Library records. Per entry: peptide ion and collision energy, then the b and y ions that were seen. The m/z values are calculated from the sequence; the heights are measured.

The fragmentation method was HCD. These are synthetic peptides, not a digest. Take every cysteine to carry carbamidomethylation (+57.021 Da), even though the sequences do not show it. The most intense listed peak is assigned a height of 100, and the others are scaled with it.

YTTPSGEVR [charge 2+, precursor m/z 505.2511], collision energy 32
175.119 (4) "y1"
265.118 (9) "b2"
274.187 (11) "y2"
322.672 (30) "y6++"
373.196 (10) "y7++"
460.251 (8) "y4"
547.283 (25) "y5"
644.336 (100) "y6"
745.384 (39) "y7"
835.383 (2) "b8"
846.432 (15) "y8"

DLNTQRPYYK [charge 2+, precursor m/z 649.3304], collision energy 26
147.113 (38) "y1"
229.118 (30) "b2"
310.176 (32) "y2"
343.161 (15) "b3"
444.209 (9) "b4"
478.253 (9) "y7++"
494.746 (6) "b8++"
535.275 (77) "y8++"
570.292 (33) "y4"
572.267 (5) "b5"
576.278 (7) "b9++"
591.817 (100) "y9++"
726.393 (22) "y5"
728.369 (32) "b6"
854.452 (18) "y6"
955.500 (37) "y7"
988.485 (39) "b8"
1069.542 (35) "y8"
1151.548 (42) "b9"

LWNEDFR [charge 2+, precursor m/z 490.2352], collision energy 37
175.119 (20) "y1"
300.171 (7) "b2"
322.187 (100) "y2"
437.214 (9) "y3"
566.257 (7) "y4"
680.300 (66) "y5"
866.379 (25) "y6"